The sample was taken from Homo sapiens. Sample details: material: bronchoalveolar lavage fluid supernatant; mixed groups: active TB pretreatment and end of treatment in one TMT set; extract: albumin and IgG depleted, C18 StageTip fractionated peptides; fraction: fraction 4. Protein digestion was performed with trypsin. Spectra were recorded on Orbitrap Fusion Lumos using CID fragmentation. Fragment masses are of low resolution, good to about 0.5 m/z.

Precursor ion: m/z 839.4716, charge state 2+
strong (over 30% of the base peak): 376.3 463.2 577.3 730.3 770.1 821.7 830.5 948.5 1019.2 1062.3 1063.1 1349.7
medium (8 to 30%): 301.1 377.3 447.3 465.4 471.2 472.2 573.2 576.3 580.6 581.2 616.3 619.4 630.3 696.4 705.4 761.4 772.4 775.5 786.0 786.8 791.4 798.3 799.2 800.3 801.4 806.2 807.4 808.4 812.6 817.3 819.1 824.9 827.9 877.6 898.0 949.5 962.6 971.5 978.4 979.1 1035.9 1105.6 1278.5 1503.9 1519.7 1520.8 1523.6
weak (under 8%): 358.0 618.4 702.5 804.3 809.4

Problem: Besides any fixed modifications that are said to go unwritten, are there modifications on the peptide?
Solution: Yes - a TMT 6/10/11-plex tag on the N-terminus.

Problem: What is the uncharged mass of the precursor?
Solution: 1676.929 Da, obtained as 2 × (m/z − 1.00728).

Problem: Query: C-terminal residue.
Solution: Arginine, symbol R.

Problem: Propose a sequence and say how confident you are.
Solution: [TMT6plex]-VASQDFVESVLVR
P(correct): 99%

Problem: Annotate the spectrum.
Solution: parent-H2O++ at 830.5, y12 at 1349.7, y8 at 948.5, b5 at 730.3, b6 at 877.6, y11 at 1278.5, y5 at 573.2, b8 at 1105.6, y7 at 801.4, y8 iso1 at 949.5, b12 at 1503.9, a1 at 301.1

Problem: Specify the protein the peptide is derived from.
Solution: Target of Myb1 membrane trafficking protein (TOM1, O60784), residues 89 to 101.

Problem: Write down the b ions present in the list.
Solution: b5, b6, b8 and b12.